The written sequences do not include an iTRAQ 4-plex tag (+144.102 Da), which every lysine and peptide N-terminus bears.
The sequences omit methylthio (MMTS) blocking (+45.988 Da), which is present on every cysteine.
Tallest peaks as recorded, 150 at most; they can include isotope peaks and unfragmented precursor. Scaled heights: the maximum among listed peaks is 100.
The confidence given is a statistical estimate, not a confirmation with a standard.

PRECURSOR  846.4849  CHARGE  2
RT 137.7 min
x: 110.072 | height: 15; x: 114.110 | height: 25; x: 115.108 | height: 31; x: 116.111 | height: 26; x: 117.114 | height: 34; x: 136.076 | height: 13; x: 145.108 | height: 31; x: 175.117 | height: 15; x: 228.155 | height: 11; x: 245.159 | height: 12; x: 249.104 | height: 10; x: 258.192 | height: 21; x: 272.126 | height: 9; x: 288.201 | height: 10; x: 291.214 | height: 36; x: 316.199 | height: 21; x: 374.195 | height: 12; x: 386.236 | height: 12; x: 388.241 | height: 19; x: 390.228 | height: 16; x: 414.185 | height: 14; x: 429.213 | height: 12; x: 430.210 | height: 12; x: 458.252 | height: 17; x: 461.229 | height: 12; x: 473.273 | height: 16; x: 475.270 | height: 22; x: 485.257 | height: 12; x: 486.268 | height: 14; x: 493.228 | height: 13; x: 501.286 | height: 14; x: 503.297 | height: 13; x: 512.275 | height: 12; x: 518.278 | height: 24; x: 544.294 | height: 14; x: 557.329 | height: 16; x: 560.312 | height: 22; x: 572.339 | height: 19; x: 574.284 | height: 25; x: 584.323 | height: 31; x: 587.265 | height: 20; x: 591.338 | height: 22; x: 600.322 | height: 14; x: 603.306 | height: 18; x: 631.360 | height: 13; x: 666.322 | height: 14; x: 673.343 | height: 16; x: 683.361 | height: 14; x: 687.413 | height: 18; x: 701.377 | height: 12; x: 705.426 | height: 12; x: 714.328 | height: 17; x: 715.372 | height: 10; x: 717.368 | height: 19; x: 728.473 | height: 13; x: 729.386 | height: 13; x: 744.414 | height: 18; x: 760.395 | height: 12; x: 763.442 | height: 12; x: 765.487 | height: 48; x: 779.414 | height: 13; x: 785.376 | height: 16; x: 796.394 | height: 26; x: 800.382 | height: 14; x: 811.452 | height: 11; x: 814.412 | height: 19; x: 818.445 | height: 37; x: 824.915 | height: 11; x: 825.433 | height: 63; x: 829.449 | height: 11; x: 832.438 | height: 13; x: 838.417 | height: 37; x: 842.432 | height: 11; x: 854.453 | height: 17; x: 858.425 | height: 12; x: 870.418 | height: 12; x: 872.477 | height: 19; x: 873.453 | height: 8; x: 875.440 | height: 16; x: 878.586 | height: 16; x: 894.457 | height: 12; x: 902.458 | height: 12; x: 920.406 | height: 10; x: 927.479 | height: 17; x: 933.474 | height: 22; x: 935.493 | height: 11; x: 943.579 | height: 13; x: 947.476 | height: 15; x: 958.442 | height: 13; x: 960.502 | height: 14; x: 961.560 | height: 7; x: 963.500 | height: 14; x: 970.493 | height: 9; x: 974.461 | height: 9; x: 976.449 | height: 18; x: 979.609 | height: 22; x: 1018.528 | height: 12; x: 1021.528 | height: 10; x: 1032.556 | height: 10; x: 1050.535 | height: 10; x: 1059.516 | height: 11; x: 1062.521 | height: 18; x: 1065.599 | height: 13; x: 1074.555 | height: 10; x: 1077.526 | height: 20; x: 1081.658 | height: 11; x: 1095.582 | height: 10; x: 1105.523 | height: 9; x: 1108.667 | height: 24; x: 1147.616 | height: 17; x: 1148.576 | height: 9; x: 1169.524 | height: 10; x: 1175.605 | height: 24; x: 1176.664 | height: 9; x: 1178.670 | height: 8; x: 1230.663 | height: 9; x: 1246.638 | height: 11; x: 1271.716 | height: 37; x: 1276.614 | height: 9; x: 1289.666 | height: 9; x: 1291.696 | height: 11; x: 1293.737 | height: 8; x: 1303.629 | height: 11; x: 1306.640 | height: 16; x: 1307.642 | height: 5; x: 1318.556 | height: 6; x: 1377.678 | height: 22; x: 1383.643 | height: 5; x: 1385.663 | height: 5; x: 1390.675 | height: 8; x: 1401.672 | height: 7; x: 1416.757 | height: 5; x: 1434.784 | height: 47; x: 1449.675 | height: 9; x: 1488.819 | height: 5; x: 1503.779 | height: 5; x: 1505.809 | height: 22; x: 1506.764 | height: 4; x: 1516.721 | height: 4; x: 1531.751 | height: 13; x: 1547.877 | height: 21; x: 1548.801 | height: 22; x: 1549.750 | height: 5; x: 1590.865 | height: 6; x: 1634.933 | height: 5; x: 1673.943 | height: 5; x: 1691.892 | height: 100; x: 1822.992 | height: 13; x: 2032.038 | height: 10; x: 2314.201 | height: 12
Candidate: IYYETIPPGLLIR, medium / IYYETLPPGILIR, very low
Observed mass: 1690.955 Da
Peak identities for the first candidate:
114.110,reporter ion
115.108,reporter ion
116.111,reporter ion
117.114,reporter ion
136.076,immonium Y
145.108,intact tag
175.117,y1
258.192,b1
288.201,y2
584.323,b3
765.487,y7
796.394,b5-18
814.412,b5
878.586,y8
927.479,b6
979.609,y9
1108.667,y10
1271.716,y11
1291.696,b10
1416.757,y12-18
1434.784,y12

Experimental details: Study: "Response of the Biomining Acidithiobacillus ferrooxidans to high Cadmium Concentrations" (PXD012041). The sample derives from Acidithiobacillus ferrooxidans ATCC 53993. Sample conditions: strain: ATCC 53993; material: cells; itraq mix: control (114), adapted to 100 mM CdSO4 (115), 60 min shock in 75 mM CdSO4 (116). The digesting enzyme was trypsin. The instrument used was TripleTOF 5600.